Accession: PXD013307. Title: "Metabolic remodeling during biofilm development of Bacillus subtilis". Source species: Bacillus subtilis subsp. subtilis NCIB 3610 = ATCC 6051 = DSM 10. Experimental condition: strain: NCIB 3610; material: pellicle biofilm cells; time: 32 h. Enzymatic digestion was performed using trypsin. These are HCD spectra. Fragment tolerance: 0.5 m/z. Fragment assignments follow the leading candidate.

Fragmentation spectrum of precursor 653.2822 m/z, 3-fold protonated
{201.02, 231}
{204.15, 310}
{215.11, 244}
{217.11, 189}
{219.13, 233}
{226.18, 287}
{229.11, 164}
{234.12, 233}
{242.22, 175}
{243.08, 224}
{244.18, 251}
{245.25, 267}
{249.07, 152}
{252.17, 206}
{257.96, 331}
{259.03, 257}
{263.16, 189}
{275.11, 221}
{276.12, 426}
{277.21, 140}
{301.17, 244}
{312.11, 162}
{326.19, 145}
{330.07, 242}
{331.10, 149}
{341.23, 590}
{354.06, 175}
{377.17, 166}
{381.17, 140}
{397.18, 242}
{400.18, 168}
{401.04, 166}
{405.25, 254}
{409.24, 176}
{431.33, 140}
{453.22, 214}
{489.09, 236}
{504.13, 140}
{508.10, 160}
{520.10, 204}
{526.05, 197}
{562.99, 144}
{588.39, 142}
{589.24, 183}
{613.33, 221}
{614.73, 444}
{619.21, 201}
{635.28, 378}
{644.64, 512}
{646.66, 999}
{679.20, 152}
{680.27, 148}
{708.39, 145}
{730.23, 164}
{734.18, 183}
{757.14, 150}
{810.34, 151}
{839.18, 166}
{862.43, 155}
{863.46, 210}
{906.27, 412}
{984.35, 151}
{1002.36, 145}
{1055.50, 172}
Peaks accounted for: 405.25 y3 +EEK, 520.10 y4 +D, 619.21 y5 +V, 646.66 y10^2, 219.13 b2 +FA, 1055.50 b9, 377.17 a4, 276.12 y2 or b3, 906.27 b15^2 or y15^2
ID: FAGEFDPQYM(+15.99)HVDEEK - 0.98
PTMs: oxidation on M10
Chemical formula: C87H120N20O30S
Calculated mass: 1956.8200 Da
Precursor error: +2.4 ppm
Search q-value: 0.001
Protein match: Uncharacterized protein YdeM (ydeM, P96670)
Position in protein: 27-42
Protein's organism: Bacillus subtilis